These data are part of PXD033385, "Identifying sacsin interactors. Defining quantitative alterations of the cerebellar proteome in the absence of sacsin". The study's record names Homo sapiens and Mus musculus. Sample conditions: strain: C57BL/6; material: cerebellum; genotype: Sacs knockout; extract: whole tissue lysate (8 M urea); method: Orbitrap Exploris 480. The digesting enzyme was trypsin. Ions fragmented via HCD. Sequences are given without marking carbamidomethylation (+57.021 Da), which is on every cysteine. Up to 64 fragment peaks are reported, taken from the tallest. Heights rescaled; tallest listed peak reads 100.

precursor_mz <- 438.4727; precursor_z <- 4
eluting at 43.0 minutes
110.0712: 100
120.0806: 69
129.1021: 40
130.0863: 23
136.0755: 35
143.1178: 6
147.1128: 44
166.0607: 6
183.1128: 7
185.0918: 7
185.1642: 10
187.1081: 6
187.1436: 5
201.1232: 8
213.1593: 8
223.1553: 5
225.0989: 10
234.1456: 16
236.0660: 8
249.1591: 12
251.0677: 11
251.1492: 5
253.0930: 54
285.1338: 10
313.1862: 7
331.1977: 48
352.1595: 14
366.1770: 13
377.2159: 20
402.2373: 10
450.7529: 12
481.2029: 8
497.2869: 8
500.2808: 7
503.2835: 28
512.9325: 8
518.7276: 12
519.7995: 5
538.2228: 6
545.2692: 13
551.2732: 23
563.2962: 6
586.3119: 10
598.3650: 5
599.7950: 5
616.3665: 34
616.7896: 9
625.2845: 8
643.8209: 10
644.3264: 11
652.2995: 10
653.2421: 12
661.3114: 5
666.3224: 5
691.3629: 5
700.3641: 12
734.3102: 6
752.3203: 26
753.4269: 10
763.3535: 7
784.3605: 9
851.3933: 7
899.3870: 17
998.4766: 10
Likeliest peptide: VDHLDGDVFHITAPSK
ID confidence: secure, 99%
Close rivals: n/a
Molecular formula: C78H119N21O25
Intensity explained: 74%
Backbone bonds with an ion: 14 of 15
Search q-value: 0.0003
From protein: Versican core protein (Vcan, Q62059)
Species: Mus musculus
Measured neutral mass: 1749.862 Da
Cleavage: one end was not made by the enzyme
Fragment ions: 110.0712 -> imm. H, 120.0806 -> imm. F, 129.1021 -> y1-H2O, 130.0863 -> y1-NH3, 147.1128 -> y1, 185.0918 -> PS internal, 187.1081 -> a2, 223.1553 -> HL-CO internal, 225.0989 -> DH-CO internal, 234.1456 -> y2, 251.1492 -> HL internal, 253.0930 -> DH internal, 285.1338 -> FH internal, 313.1862 -> y3-H2O, 331.1977 -> y3, 352.1595 -> b3, 366.1770 -> DHL internal, 377.2159 -> y7²⁺, 402.2373 -> y4, 450.7529 -> y8²⁺, 481.2029 -> DHLD internal, 497.2869 -> VFHI internal, 500.2808 -> y9²⁺, 503.2835 -> y5, 512.9325 -> y14³⁺, 551.2732 -> y15³⁺, 586.3119 -> y11²⁺, 616.3665 -> y6, 643.8209 -> y12²⁺, 644.3264 -> y12²⁺ 13C, 666.3224 -> b12-H2O²⁺, 691.3629 -> y13-H2O²⁺, 700.3641 -> y13²⁺, 734.3102 -> b7-H2O, 752.3203 -> b7, 753.4269 -> y7, 851.3933 -> b8